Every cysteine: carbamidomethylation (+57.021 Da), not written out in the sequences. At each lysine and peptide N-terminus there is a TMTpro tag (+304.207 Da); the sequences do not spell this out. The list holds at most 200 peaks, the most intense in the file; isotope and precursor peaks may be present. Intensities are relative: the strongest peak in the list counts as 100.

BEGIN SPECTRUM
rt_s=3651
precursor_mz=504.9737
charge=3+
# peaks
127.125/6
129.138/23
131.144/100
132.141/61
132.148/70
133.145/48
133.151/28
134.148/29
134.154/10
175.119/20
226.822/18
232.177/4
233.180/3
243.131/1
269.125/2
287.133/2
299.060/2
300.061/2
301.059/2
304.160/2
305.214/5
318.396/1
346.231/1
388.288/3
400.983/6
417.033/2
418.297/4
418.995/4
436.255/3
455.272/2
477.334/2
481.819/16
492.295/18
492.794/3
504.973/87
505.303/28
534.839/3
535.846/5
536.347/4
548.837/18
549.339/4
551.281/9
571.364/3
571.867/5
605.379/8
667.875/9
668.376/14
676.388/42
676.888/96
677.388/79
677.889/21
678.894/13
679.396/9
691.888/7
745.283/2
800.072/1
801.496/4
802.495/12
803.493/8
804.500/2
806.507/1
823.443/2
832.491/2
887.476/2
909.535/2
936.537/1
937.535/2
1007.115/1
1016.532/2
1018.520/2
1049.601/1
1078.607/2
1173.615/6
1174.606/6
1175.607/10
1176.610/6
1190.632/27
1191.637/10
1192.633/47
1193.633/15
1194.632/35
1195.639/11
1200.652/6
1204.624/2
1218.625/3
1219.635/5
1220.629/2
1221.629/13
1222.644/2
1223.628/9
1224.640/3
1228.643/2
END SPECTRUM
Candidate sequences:
  MDKLLER | 99%
Modifications: only the fixed ones
Formula: C54[13C]14H119N13[15N]4O18S
Theoretical neutral mass: 1511.8991 Da
Mass error: +0.1 ppm
Matched intensity: 48%
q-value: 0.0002
Order not shown by the fragments: none
Annotation:
reporter: 131.144
prec^3: 504.973
reporter: 132.148
reporter: 132.141
reporter: 133.145
reporter: 134.148
reporter: 133.151
prec^3 13C: 505.303
reporter: 129.138
y1: 175.119
b3^2: 492.295
b4^2: 548.837
y5^2: 481.819
reporter: 134.154
b2: 551.281
b5^2: 605.379
reporter: 127.125
whole tag: 305.214
b4^2 13C: 549.339
b3^2 13C: 492.794
b1: 436.255
y2: 304.160
y2-NH3: 287.133

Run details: Cleavage enzyme: trypsin. The mass spectrometer used for acquisition was Orbitrap Fusion Lumos.